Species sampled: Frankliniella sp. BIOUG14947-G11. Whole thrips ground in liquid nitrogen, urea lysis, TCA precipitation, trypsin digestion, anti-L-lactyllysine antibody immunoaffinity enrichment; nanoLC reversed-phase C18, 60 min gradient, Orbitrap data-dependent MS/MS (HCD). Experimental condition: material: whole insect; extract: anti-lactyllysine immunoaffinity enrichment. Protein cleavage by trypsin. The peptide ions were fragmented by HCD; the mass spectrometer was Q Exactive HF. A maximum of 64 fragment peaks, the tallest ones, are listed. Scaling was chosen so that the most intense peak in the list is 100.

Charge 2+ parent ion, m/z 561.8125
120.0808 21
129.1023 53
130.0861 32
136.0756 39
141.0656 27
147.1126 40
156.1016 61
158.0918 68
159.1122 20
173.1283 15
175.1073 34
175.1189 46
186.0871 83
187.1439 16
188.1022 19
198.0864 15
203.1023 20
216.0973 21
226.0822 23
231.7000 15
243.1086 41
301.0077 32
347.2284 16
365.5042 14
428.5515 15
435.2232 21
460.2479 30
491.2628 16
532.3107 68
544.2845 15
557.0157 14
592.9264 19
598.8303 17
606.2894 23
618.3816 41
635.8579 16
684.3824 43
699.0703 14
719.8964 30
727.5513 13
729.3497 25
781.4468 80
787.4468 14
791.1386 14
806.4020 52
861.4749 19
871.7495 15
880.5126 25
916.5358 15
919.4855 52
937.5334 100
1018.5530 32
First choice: NAGVYAK[Lactyl]LSK [0.90]
Elemental formula: C50H83N13O16; Calculated mass: 1121.6081 Da; Bond coverage: 6 of 9; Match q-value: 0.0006; Order not fixed by the main ion series: N1-A2, A6-K7, L8-S9
Assignments: y8 at 937.5334 | b2 at 186.0871 | y6 at 781.4468 | a2 at 158.0918 | y1-H2O at 129.1023 | b3 at 243.1086 | y5 at 618.3816 | y1 at 147.1126 | imm. Y at 136.0756 | y1-NH3 at 130.0861 | y7 at 880.5126 | b3-NH3 at 226.0822 | int. YAK[Lactyl] at 435.2232 | y3 at 347.2284